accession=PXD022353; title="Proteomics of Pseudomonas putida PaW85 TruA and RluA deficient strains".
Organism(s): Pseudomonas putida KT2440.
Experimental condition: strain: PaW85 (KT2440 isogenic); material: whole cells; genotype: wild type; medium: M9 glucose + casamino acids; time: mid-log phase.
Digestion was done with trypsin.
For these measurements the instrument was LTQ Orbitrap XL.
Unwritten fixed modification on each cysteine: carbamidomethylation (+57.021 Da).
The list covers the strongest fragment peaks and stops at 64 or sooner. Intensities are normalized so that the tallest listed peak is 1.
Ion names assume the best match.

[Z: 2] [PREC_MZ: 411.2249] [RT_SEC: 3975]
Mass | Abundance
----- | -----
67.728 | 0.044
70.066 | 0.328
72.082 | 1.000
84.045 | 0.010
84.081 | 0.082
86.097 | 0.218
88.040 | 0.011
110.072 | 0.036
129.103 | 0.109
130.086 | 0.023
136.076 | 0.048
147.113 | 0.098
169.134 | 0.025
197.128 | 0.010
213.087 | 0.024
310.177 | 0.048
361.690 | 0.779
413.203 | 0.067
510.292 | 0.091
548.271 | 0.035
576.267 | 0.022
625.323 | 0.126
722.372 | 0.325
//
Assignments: {"70.066": "Imm-P", "72.082": "Imm-V", "84.081": "Imm-K-17", "86.097": "Imm-L/I", "88.040": "Imm-D", "129.103": "y1-18", "130.086": "y1-17", "136.076": "Imm-Y", "147.113": "y1", "169.134": "a2", "197.128": "b2", "213.087": "int(PD)", "310.177": "y2", "361.690": "y6(2+)", "413.203": "int(PDSL)", "510.292": "y4", "576.267": "int(PDSLY)", "625.323": "y5", "722.372": "y6"}
Sequences that fit:
1. VPDSLYK	secure
Molecular formula: C38H60N8O12
Calculated mass: 820.4331 Da
Share of listed intensity explained: 96%
Protein: Cell division coordinator CpoB (cpoB, P0A130)
Measured neutral mass: 820.435 Da